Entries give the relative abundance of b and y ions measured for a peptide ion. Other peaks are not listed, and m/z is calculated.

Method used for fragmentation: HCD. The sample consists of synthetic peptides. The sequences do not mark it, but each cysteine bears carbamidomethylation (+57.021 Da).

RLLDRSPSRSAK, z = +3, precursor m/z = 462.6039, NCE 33
(147.113 17%) y1
(270.192 2%) b2
(305.182 4%) y3
(323.188 6%) y6++
(327.706 38%) b5++
(366.704 4%) y7++
(371.222 8%) b6++
(383.277 9%) b3
(444.754 43%) y8++
(463.264 100%) b8++
(498.303 47%) b4
(502.268 2%) y9++
(548.315 6%) y5
(558.810 13%) y10++
(615.352 17%) y11++
(620.349 11%) b11++
(645.368 25%) y6
(732.400 17%) y7

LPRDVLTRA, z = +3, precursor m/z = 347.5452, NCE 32
(241.640 2%) b4++
(246.156 1%) y2
(347.204 15%) y3
(415.746 6%) y7++
(460.288 9%) y4
(464.272 100%) y8++
(482.272 7%) b4
(559.356 5%) y5
(581.341 8%) b5
(674.383 10%) y6

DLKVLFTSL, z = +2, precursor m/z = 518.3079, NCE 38
(132.102 83%) y1
(219.134 100%) y2
(229.118 10%) b2
(320.182 6%) y3
(357.213 18%) b3
(456.282 47%) b4
(467.250 1%) y4
(569.366 39%) b5
(716.434 11%) b6
(807.497 4%) y7
(817.482 3%) b7

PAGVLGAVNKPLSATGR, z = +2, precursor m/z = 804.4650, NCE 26
(169.097 5%) b2
(175.119 3%) y1
(226.119 23%) b3
(325.187 70%) b4
(333.188 4%) y3
(404.225 4%) y4
(438.271 60%) b5
(491.257 9%) y5
(495.293 13%) b6
(566.330 40%) b7
(585.833 11%) y12++
(604.341 3%) y6
(642.375 42%) y13++
(665.398 45%) b8
(691.909 10%) y14++
(701.394 100%) y7
(720.420 56%) y15++
(755.939 20%) y16++
(779.441 11%) b9
(829.489 28%) y8
(907.536 38%) b10
(943.532 70%) y9
(1042.600 46%) y10
(1113.637 22%) y11
(1170.659 90%) y12
(1204.705 3%) b13
(1283.743 49%) y13

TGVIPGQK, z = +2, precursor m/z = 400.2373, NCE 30
(147.113 2%) y1
(159.076 20%) b2
(215.126 2%) y4++
(258.145 32%) b3
(275.171 4%) y2
(332.193 9%) y3
(429.246 100%) y4
(542.330 28%) y5
(641.398 7%) y6
(698.420 13%) y7

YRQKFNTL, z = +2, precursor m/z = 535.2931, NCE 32
(132.102 17%) y1
(233.150 72%) y2
(320.172 33%) b2
(347.193 11%) y3
(362.200 22%) b5++
(419.222 39%) b6++
(448.230 39%) b3
(453.761 11%) y7++
(469.746 83%) b7++
(576.325 78%) b4
(723.394 72%) b5
(837.437 100%) b6
(938.484 6%) b7

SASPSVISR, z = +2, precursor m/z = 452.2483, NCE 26
(159.076 40%) b2
(175.119 4%) y1
(246.108 23%) b3
(262.151 6%) y2
(281.171 1%) y5++
(329.698 100%) y6++
(373.214 60%) y7++
(375.235 17%) y3
(474.303 13%) y4
(561.336 32%) y5
(658.388 96%) y6
(745.420 51%) y7
(816.457 2%) y8

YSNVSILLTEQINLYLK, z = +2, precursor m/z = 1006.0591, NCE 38
(147.113 35%) y1
(251.103 45%) b2
(260.197 47%) y2
(365.146 100%) b3
(423.260 68%) y3
(464.214 35%) b4
(536.344 44%) y4
(551.246 16%) b5
(650.387 86%) y5
(664.330 17%) b6
(763.471 31%) y6
(777.414 15%) b7
(890.498 4%) b8
(891.530 20%) y7
(1020.572 21%) y8
(1121.620 47%) y9
(1234.704 34%) y10
(1347.788 33%) y11
(1460.872 5%) y12
(1547.904 12%) y13

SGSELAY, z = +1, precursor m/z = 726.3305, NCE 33
(145.061 24%) b2
(182.081 21%) y1
(232.093 47%) b3
(253.118 20%) y2
(361.135 100%) b4
(366.202 9%) y3
(474.219 42%) b5
(545.257 15%) b6

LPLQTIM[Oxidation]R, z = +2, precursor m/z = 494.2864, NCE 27
(175.119 2%) y1
(211.144 19%) b2
(322.154 2%) y2
(324.228 3%) b3
(389.218 3%) y6++
(435.238 3%) y3
(437.744 100%) y7++
(452.287 3%) b4
(536.286 11%) y4
(664.345 13%) y5
(777.429 12%) y6
(874.482 4%) y7

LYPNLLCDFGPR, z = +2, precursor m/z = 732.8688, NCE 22
(277.155 4%) b2
(476.262 1%) y4
(594.795 100%) y10++
(601.334 1%) b5
(676.327 4%) y11++
(751.319 3%) y6
(864.403 3%) y7
(977.487 2%) y8
(1188.583 11%) y10

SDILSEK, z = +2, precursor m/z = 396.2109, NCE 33
(147.113 51%) y1
(203.066 34%) b2
(276.155 26%) y2
(316.150 6%) b3
(363.187 100%) y3
(429.234 1%) b4
(476.271 78%) y4
(589.356 44%) y5
(704.383 14%) y6

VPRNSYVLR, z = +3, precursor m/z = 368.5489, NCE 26
(175.119 4%) y1
(288.203 6%) y2
(387.271 10%) y3
(454.259 4%) y7++
(502.785 100%) y8++
(550.335 2%) y4
(554.305 2%) b5
(717.368 3%) b6
(751.410 1%) y6